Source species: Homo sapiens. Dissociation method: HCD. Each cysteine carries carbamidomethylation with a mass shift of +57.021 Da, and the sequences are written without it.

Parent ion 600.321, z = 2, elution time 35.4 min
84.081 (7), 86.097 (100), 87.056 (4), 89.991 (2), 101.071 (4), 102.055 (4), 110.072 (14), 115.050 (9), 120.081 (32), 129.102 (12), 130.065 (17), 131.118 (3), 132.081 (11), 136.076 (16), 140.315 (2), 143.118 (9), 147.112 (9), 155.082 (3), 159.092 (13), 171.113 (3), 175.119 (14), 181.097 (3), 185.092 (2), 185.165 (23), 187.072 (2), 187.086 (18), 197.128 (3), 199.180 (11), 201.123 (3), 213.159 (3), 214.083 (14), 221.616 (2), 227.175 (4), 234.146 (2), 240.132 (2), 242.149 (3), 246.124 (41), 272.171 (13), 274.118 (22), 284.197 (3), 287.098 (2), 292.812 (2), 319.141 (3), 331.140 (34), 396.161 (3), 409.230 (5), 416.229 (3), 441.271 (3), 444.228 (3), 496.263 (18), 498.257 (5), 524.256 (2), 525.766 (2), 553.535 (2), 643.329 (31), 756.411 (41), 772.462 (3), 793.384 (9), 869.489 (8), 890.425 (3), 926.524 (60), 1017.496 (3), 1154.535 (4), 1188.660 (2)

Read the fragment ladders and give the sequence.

The precursor ion at m/z 600.321 carries charge 2+, so its neutral mass is 1198.627 Da.

Reading from the C-terminal end, the y series starts at water plus a proton (19.018):
y1 175.119: +156.101 = R
y2 272.171: +97.052 = P
y3 409.230: +137.059 = H
y4 496.263: +87.033 = S
y5 643.329: +147.066 = F
y6 756.411: +113.082 = L/I
y8 926.524: +170.113 = perhaps A + V, or G + L/I (order unknown)
From the end of the y ladder to the whole peptide (MH+): 273.11 = perhaps C(+57.02) + L/I, or S + W (order unknown)

Start at 1.007 (a proton) and follow the b series from the N-terminus:
b2 274.118: +273.111 = perhaps C(+57.02) + L/I, or S + W (order unknown)
b3 331.140: +57.022 = G
b4 444.228: +113.088 = L/I

Putting the steps together: [273.111 Da]GLLFSHPR. This is not a full sequence. Any L could be I.

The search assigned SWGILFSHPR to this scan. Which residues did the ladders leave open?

The gap of 273.111 is SW, calculated 273.111.
Its calculated mass is 1198.625 Da, and the precursor gives 1198.627.

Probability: 99%
Annotation: 86.097 [imm L/I], 926.524 [y8], 756.411 [y6], 246.124 [a2], 331.140 [b3], 120.081 [imm F], 643.329 [y5], 274.118 [b2], 496.263 [y4], 175.119 [y1], 110.072 [imm H], 272.171 [y2], 159.092 [imm W], 199.180 [IL-CO internal], 143.118 [GI-CO internal], 409.230 [y3], 227.175 [IL internal], 284.197 [GIL internal], 171.113 [GI internal], 444.228 [b4], 416.229 [a4]